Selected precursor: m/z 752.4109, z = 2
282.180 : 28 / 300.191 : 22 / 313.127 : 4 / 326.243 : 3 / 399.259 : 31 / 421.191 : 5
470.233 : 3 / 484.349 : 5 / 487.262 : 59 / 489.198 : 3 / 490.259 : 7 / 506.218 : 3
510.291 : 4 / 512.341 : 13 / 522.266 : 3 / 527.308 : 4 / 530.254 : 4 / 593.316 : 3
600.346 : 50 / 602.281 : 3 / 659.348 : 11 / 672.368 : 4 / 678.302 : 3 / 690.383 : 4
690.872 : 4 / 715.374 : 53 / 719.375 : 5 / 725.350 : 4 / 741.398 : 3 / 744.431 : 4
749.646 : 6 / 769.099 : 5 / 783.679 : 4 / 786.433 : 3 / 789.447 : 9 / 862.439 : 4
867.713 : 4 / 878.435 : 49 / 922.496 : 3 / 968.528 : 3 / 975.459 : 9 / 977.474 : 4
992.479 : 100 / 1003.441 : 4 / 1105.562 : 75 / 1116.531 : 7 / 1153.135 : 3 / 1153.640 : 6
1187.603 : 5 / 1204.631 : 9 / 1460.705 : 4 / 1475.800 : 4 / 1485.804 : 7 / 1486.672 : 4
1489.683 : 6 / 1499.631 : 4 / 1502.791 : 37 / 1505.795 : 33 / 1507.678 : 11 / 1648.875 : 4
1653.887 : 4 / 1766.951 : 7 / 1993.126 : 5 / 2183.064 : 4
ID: VSLVINYDLPTNR (high)
Modifications: none
Chemical formula: C67H110N18O21
Calculated mass: 1502.8093 Da
Explained intensity: 66%
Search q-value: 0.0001
Precursor neutral mass: 1502.807 Da
Order not fixed by the main ion series: V1-L3, P10-R13
Explained peaks: 992.48 = y8, 1105.56 = y9, 487.26 = y4, 715.37 = y6, 600.35 = y5, 878.44 = y7, 399.26 = b4, 282.18 = b3-H2O, 300.19 = b3, 512.34 = b5, 1204.63 = y10, 789.45 = b7, 975.46 = y8-NH3, 484.35 = a5, 1187.60 = y10-NH3, 470.23 = y4-NH3, 326.24 = int(LVI)

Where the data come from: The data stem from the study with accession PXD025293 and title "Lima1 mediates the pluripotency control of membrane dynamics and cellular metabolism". The sample originates from Mus musculus. Recorded for this sample: treatment: proximity-dependent biotinylation of Lima1 interactors; extract: anti-biotin antibody enrichment of biotinylated peptides. The proteins had been digested by trypsin. Instrument: timsTOF Pro. Multiply charged fragments may be listed at their singly charged m/z, since the data were charge-deconvoluted.